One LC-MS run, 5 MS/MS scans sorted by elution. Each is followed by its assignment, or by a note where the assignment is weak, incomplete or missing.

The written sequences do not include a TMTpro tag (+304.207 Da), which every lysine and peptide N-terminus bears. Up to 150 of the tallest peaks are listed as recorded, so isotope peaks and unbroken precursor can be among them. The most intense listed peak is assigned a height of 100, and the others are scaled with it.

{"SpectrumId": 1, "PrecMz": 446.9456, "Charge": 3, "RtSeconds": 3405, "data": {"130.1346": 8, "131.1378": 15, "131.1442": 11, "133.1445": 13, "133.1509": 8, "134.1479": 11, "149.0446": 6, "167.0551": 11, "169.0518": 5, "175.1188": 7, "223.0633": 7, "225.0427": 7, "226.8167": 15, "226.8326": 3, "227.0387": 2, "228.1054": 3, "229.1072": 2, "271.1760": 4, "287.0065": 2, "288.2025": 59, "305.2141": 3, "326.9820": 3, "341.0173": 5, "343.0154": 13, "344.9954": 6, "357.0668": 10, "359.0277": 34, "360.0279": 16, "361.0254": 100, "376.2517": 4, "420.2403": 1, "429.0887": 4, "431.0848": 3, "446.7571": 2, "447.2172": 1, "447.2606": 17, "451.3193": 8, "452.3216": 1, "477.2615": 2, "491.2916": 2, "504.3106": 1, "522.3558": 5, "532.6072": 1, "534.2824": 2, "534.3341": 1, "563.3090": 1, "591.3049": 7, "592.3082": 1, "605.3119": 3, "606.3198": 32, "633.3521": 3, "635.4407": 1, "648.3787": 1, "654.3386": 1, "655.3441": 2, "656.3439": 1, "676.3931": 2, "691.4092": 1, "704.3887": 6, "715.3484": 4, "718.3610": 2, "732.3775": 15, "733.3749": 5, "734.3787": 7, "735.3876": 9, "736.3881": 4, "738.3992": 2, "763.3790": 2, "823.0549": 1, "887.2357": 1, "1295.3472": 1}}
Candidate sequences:
- AEQALAK (confidence 60%)
Measured neutral mass: 1337.815 Da
Fragment ions: 130.13 -> reporter; 131.14 -> reporter; 131.14 -> reporter; 133.14 -> reporter; 133.15 -> reporter; 134.15 -> reporter; 305.21 -> intact tag; 376.25 -> b1; 451.32 -> y1; 452.32 -> y1 isotope; 522.36 -> y2; 633.35 -> b3; 635.44 -> y3; 676.39 -> a4; 704.39 -> b4

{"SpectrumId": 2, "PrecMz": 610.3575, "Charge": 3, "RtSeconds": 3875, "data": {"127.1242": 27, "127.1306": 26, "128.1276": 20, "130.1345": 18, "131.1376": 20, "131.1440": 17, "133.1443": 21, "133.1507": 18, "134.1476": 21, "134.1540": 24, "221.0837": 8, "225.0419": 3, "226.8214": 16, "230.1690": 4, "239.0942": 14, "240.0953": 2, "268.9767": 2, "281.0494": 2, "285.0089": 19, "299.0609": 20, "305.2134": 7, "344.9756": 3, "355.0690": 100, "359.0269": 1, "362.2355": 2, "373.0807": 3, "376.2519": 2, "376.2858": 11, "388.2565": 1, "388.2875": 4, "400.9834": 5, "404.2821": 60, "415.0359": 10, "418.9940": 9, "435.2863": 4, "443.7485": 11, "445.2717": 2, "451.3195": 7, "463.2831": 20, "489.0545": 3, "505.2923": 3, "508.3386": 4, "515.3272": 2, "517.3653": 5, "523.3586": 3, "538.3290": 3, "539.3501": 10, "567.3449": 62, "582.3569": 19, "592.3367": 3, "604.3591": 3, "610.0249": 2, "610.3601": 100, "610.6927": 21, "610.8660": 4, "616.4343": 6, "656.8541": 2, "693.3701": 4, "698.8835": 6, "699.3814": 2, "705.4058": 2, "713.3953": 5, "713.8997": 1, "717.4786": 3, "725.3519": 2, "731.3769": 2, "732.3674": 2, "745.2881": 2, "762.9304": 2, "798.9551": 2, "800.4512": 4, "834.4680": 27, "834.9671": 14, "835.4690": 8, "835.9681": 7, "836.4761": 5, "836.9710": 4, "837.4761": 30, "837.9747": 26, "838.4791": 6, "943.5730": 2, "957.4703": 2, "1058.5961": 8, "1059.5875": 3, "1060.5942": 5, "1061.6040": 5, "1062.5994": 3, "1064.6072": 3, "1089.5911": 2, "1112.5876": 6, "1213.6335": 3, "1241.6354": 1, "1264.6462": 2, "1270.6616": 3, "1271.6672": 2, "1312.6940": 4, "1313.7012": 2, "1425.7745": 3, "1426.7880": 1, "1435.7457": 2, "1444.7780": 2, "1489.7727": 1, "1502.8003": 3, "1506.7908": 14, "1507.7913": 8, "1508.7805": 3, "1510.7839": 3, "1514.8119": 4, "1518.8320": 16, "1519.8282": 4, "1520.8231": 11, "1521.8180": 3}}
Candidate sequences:
- VIVTPEVGEQK with a sodium ion in place of a proton (+21.982 Da) (unlocalised) (confidence 90%)
Measured neutral mass: 1828.051 Da
Fragment ions: 127.12 -> reporter; 127.13 -> reporter; 128.13 -> reporter; 130.13 -> reporter; 131.14 -> reporter; 131.14 -> reporter; 133.14 -> reporter; 133.15 -> reporter; 134.15 -> reporter; 134.15 -> reporter; 305.21 -> intact tag; 376.29 -> a1; 404.28 -> b1; 443.75 -> y5^2; 451.32 -> y1; 517.37 -> b2; 604.36 -> precursor-H2O^3; 610.36 -> precursor^3; 610.69 -> precursor^3 isotope; 616.43 -> b3; 656.85 -> y9^2; 713.40 -> y10^2; 713.90 -> y10^2 isotope; 717.48 -> b4; 943.57 -> b6; 1112.59 -> y7; 1213.63 -> y8; 1312.69 -> y9; 1313.70 -> y9 isotope; 1425.77 -> y10; 1426.79 -> y10 isotope

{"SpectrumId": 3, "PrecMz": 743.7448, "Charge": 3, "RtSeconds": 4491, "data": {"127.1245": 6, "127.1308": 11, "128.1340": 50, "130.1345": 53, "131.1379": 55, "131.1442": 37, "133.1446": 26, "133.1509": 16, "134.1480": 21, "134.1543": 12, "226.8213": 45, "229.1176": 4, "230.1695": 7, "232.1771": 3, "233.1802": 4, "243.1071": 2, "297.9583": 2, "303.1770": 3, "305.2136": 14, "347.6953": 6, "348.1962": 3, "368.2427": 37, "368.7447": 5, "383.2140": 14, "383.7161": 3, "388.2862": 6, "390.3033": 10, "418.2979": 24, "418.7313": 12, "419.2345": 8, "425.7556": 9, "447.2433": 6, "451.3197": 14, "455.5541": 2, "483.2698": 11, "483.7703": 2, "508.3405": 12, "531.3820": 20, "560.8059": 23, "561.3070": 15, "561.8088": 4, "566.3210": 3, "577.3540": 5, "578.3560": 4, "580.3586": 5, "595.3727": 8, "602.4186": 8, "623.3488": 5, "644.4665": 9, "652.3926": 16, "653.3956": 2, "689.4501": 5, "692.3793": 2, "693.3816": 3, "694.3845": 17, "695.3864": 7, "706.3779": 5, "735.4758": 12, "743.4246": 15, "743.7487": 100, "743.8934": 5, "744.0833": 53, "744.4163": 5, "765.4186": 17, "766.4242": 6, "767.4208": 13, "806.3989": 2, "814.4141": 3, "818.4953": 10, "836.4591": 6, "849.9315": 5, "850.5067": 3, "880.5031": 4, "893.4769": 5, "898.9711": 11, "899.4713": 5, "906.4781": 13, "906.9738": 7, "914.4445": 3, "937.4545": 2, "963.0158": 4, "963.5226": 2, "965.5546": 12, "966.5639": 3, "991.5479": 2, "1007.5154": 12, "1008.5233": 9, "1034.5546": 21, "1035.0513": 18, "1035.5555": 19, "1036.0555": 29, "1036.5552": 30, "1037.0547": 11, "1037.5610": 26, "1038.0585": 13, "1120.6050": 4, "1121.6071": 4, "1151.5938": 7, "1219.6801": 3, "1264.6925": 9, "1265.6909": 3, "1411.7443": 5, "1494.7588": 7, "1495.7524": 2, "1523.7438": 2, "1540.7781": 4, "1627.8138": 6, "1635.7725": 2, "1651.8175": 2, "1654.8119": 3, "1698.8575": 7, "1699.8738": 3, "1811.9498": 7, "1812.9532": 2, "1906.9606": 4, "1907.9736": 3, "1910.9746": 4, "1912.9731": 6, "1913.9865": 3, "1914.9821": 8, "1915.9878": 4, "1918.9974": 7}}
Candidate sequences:
- NFGAAAGNLVELDGSGK picked at isotope +1 (confidence 99%)
Formula: C85[13C]14H160N22[15N]4O31
Calculated monoisotopic mass: 2227.2094 Da
Explained intensity: 35%
Measured neutral mass: 2228.213 Da (M+1 peak)
Fragment ions: 127.12 -> reporter; 127.13 -> reporter; 128.13 -> reporter; 130.13 -> reporter; 131.14 -> reporter; 131.14 -> reporter; 133.14 -> reporter; 133.15 -> reporter; 134.15 -> reporter; 134.15 -> reporter; 243.11 -> internal AGN; 305.21 -> intact tag; 451.32 -> y1; 508.34 -> y2; 566.32 -> b2; 595.37 -> y3; 623.35 -> b3; 652.39 -> y4; 653.40 -> y4 isotope; 694.38 -> b4; 695.39 -> b4 isotope; 765.42 -> b5; 766.42 -> b5 isotope; 767.42 -> y5; 836.46 -> b6; 880.50 -> y6; 893.48 -> b7; 991.55 -> y7-H2O; 1007.52 -> b8; 1008.52 -> b8 isotope; 1120.61 -> b9; 1121.61 -> b9 isotope; 1219.68 -> b10

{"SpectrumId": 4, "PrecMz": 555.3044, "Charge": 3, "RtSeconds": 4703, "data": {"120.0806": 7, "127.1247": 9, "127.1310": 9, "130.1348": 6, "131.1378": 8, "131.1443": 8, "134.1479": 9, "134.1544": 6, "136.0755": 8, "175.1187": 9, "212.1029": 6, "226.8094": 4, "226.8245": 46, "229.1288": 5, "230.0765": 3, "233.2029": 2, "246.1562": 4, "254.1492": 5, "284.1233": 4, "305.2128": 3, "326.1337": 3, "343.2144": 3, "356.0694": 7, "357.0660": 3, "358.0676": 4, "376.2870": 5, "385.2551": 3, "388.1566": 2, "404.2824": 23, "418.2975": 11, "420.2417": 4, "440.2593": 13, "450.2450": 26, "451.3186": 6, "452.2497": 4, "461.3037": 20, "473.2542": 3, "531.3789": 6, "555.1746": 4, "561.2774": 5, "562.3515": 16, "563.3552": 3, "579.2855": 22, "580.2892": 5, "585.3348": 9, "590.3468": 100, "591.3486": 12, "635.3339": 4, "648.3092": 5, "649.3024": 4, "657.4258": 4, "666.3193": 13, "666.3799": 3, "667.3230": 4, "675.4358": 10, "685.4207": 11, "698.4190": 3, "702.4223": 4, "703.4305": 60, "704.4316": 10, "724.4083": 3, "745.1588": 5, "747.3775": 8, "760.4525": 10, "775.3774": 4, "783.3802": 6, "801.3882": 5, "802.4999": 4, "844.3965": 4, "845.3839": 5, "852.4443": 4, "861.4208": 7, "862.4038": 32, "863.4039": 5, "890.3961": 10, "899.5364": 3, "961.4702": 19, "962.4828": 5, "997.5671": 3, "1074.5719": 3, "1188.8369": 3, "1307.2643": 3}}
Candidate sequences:
- VGELVN[-17.0265]VSEGFAR (confidence 75%)
Measured neutral mass: 1662.891 Da
Fragment ions: 120.08 -> imm. F; 127.12 -> reporter; 127.13 -> reporter; 130.13 -> reporter; 131.14 -> reporter; 131.14 -> reporter; 134.15 -> reporter; 134.15 -> reporter; 175.12 -> y1; 229.13 -> y2-NH3; 246.16 -> y2; 284.12 -> internal N[-17.0265]VS; 305.21 -> intact tag; 376.29 -> a1; 404.28 -> b1; 450.25 -> y4; 461.30 -> b2; 561.28 -> y5-H2O; 562.35 -> a3; 563.36 -> a3 isotope; 579.29 -> y5; 580.29 -> y5 isotope; 590.35 -> b3; 591.35 -> b3 isotope; 648.31 -> y6-H2O; 666.32 -> y6; 667.32 -> y6 isotope; 675.44 -> a4; 685.42 -> b4-H2O; 703.43 -> b4; 704.43 -> b4 isotope; 747.38 -> y7-H2O; 802.50 -> b5; 844.40 -> y8-H2O; 845.38 -> y8-NH3; 862.40 -> y8; 863.40 -> y8 isotope; 961.47 -> y9

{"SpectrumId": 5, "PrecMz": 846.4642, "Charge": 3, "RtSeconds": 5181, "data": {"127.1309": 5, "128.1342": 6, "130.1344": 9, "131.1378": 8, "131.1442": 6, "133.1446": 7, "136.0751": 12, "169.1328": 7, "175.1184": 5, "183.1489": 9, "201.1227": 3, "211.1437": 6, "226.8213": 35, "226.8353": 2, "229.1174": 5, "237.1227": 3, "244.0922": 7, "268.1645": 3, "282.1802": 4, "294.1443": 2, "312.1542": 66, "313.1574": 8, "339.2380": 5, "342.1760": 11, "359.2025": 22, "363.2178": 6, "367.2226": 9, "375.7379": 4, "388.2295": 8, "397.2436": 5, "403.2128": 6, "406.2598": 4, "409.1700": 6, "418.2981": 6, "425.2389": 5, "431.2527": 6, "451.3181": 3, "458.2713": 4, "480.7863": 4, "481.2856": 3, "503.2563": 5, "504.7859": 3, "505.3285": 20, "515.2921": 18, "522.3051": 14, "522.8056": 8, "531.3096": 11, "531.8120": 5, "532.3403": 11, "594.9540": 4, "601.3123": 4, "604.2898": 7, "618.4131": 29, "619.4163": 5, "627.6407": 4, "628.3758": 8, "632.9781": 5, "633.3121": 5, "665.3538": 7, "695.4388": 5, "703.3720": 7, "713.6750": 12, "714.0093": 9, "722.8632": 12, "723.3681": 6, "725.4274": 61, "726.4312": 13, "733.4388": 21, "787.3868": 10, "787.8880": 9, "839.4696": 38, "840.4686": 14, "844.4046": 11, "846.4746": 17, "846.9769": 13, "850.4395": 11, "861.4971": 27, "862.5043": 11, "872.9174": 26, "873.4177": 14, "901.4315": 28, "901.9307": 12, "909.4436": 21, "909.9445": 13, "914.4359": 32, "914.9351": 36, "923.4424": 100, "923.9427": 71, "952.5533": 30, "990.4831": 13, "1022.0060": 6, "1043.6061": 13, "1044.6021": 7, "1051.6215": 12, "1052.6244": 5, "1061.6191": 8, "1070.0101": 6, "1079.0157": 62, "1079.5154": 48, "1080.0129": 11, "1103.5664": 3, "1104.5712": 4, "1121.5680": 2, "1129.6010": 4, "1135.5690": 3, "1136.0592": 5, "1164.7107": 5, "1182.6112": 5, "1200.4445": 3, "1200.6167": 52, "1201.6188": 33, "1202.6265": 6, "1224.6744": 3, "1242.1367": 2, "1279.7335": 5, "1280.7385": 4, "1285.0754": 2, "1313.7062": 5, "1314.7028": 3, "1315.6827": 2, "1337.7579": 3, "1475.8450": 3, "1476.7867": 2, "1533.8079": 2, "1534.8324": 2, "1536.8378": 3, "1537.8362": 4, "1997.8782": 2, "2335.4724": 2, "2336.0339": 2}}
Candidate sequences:
- TVIN[+0.9840]QVTYLPIASEVTDVNR (confidence 99%)
Formula: C106[13C]7H186N26[15N]2O37
Calculated monoisotopic mass: 2536.3709 Da
Explained intensity: 25%
Measured neutral mass: 2536.371 Da
Fragment ions: 127.13 -> reporter; 128.13 -> reporter; 130.13 -> reporter; 131.14 -> reporter; 131.14 -> reporter; 133.14 -> reporter; 136.08 -> imm. Y; 175.12 -> y1; 282.18 -> internal PIA; 294.14 -> y5-NH3^2; 388.23 -> y3; 406.26 -> b1; 503.26 -> y4; 505.33 -> b2; 618.41 -> b3; 619.42 -> b3 isotope; 703.37 -> y6; 733.44 -> b4; 861.50 -> b5; 862.50 -> b5 isotope; 901.43 -> y8-H2O; 990.48 -> y9; 1043.61 -> b7-H2O; 1044.60 -> b7-H2O isotope; 1061.62 -> b7; 1103.57 -> y10; 1104.57 -> y10 isotope; 1182.61 -> y11-H2O; 1200.62 -> y11; 1201.62 -> y11 isotope; 1202.63 -> y11 2nd isotope; 1224.67 -> b8; 1313.71 -> y12; 1314.70 -> y12 isotope; 1337.76 -> b9

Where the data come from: The digesting enzyme was trypsin. Mass spectrometer used: Orbitrap Fusion Lumos.